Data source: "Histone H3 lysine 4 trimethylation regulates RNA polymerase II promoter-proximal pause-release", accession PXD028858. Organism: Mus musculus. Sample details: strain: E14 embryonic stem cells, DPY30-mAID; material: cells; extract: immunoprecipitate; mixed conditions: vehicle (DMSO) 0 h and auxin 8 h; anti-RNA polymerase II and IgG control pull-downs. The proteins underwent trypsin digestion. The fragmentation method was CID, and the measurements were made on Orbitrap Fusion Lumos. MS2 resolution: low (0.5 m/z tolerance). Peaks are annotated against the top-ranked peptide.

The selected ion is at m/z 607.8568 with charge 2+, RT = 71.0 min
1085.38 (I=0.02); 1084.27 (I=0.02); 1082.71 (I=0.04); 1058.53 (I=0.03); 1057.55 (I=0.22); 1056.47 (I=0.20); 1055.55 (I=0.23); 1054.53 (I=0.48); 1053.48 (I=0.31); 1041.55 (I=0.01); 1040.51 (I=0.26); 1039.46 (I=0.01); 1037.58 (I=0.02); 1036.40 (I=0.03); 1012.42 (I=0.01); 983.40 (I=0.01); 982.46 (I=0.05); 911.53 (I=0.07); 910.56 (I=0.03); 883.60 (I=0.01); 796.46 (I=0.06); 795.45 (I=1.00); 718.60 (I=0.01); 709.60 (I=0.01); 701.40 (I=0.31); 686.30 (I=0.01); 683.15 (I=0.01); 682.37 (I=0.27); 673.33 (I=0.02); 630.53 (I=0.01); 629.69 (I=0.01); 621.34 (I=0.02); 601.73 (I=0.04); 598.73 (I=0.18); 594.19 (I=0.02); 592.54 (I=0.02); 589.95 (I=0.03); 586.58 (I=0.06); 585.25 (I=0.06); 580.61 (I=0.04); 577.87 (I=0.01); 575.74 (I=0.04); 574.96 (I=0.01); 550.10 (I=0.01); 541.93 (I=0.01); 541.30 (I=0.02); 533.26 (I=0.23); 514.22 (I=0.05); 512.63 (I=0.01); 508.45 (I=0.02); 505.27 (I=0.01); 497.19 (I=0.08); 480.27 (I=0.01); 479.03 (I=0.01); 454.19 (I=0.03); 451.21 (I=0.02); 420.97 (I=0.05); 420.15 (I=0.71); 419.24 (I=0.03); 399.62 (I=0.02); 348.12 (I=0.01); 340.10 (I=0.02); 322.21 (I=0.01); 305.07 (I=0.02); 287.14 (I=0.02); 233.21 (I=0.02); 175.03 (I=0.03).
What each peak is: 175.03 is y1+ +R, 514.22 is y4+ +PIE, 585.25 is y5+ +A, 682.37 is y6+ +P, 795.45 is y7+ +L, 420.15 is b1+ +(+304.21)-D, 533.26 is b2+ +L, 701.40 is b4+ +PA, 911.53 is b6+ +PI, 1040.51 is b7+ +E, 287.14 is y2-NH3+, 497.19 is y4-NH3+, 598.73 is prec-H2O++, 420.97 is b1+ iso1, 796.46 is y7+ iso1, 1041.55 is b7+ iso1
Likeliest peptide: (+304.21)-DLPAPIER [confident, 99%]
PTMs: a TMTpro tag on the N-terminus | Chemical formula: C48[13C]7H92N12[15N]2O16 | Calculated mass: 1213.6991 Da | Bonds covered: 6 of 7 | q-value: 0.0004 | Measured neutral mass: 1213.699 Da